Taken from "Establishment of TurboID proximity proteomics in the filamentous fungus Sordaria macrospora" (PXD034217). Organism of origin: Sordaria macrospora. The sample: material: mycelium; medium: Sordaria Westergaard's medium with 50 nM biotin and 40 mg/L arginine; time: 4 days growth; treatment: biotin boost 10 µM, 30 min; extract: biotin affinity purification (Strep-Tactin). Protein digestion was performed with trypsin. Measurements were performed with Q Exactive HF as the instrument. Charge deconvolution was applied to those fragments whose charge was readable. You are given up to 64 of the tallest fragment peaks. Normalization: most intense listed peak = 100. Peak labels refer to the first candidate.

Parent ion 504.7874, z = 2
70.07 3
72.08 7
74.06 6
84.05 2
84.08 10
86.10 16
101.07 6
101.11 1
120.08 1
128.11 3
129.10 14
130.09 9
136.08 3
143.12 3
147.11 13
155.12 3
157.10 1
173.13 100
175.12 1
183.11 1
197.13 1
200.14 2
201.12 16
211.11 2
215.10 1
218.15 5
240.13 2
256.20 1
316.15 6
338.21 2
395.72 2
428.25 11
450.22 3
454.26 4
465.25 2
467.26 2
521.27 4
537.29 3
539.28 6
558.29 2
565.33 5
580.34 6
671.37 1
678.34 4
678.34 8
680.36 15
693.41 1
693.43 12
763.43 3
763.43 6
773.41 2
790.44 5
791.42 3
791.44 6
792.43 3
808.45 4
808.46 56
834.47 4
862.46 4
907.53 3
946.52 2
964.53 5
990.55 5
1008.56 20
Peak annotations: no assignments
Candidate: unknown
Measured neutral mass: 1007.560 Da